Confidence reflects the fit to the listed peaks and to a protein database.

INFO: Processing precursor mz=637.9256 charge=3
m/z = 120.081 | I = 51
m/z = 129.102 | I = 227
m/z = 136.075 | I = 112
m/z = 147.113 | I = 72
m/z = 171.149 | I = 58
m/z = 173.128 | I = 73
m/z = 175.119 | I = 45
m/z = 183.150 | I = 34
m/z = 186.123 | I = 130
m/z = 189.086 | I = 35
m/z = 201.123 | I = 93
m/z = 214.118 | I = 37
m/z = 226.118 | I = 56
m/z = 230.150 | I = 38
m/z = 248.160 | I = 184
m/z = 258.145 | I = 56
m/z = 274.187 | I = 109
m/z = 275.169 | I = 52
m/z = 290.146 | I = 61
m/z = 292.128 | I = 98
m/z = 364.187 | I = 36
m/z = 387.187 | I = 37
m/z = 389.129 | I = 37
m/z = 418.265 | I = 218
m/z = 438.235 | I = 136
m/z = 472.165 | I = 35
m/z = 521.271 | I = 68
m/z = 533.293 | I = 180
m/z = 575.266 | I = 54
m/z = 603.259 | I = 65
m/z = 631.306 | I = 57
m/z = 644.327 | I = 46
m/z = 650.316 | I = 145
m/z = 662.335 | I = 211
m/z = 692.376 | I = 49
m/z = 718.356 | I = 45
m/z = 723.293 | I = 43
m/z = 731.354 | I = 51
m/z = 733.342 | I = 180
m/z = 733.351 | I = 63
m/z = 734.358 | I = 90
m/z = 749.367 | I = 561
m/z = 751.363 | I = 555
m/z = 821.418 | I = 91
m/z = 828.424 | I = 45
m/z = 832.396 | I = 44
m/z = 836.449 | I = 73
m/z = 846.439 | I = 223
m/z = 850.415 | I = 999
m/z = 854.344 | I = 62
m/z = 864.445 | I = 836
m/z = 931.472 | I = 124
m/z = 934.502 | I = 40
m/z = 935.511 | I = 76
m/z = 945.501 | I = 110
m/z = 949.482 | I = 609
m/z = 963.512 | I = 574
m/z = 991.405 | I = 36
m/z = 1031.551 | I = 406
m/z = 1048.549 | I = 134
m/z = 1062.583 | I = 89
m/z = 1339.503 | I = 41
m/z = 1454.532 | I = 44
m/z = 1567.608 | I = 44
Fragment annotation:
ion	m/z
F immonium	120.081
y1	175.119
a2	186.123
b2	214.118
y2	290.146
y7	854.344
y8	991.405
y11	1339.503
y12	1454.532
y13	1567.608
What it could be:
1. NVMLDC[+57.0215]GMHMGFNDDR [90%]
Mods: carbamidomethylation on C6
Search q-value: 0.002
Likely also present: KSTGFETLVVTSEDGITK (3+), giving y1 147.113, y2 248.160, y4 418.265, b5 521.271, y5 533.293, b6 650.316, y6 662.335, y7 749.367, b7 751.363, y8 850.415, b8 864.445, y9 949.482, b9 963.512, y10 1048.549, b10 1062.583

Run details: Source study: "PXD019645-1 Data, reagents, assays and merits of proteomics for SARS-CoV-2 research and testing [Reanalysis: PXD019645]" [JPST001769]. Protease used: trypsin. The instrument in this experiment was Orbitrap Fusion Lumos.